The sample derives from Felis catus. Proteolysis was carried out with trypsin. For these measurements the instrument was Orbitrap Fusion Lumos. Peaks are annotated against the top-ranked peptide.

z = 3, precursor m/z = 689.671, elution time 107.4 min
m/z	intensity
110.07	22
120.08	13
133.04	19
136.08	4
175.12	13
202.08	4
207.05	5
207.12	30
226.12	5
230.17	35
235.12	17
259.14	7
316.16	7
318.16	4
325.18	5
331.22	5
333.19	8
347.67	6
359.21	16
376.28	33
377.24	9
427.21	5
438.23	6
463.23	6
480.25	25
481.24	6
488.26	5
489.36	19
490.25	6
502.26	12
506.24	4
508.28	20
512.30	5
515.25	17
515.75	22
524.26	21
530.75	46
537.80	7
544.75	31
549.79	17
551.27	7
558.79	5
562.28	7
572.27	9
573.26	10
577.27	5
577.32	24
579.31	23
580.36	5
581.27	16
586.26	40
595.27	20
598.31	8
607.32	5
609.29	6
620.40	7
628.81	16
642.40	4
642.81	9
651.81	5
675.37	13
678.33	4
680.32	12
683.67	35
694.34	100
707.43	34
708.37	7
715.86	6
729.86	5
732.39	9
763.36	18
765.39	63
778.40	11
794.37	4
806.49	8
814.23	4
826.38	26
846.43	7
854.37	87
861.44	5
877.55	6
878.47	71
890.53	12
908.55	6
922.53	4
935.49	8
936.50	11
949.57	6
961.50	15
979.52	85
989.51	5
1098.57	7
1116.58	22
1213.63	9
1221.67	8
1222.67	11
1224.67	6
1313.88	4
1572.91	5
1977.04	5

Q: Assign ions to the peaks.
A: y(1) at 175.12, y(3) at 333.19, y(4) at 480.25, y(5) at 609.29, y(6) at 708.37, y(7) at 765.39, y(8) at 878.47, y(9) at 979.52, y(10) at 1116.58, y(10)^2 at 558.79, y(11) at 1213.63, y(11)^2 at 607.32, b(1) at 377.24, b(2) at 508.28, b(3) at 579.31, b(4) at 694.34, b(5) at 854.37, b(7)^2 at 544.75, b(8)^2 at 595.27, b(9)^2 at 651.81, b(10)^2 at 680.32, b(11)^2 at 729.86, b(12)^2 at 794.37, y(2)-NH3 at 259.14, y(3)-NH3 at 316.16, y(4)-NH3 at 463.23, y(8)-NH3 at 861.44, y(9)-H2O at 961.50, y(10)-H2O at 1098.57, y(10)-H2O^2 at 549.79, y(11)-H2O^2 at 598.31, y(12)-H2O^2 at 678.33, b(8)-H2O^2 at 586.26, b(9)-H2O^2 at 642.81, a(5) at 826.38, p-H2O^3 at 683.67, internal PH-CO at 207.12, internal PH at 235.12, Imm-H at 110.07, Imm-F at 120.08, Imm-C(cam) at 133.04, whole tag at 230.17

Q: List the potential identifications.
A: [TMT6plex]-FMADC[Carbamidomethyl]PHTIGVEFGTR (prob. 99%)

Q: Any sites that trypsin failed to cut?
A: The peptide contains none.